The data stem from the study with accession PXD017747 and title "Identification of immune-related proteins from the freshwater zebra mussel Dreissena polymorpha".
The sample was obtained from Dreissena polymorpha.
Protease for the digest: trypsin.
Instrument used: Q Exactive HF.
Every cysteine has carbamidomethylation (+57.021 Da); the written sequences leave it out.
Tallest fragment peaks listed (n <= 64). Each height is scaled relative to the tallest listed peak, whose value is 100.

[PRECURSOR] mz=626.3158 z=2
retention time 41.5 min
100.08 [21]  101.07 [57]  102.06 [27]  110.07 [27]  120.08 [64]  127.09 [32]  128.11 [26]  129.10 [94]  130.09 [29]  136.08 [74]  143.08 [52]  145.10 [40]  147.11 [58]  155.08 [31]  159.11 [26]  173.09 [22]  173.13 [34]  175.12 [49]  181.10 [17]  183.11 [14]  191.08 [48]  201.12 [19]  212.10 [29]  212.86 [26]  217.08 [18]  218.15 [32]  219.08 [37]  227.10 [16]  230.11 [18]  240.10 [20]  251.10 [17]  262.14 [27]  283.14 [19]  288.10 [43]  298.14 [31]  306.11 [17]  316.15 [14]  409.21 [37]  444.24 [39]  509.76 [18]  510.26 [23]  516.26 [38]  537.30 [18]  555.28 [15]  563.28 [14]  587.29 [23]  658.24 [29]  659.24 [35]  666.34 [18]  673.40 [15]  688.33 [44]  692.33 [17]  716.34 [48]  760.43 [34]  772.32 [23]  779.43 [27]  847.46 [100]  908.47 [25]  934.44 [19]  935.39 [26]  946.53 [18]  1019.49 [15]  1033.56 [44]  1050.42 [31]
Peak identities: no assignments
ID: unassigned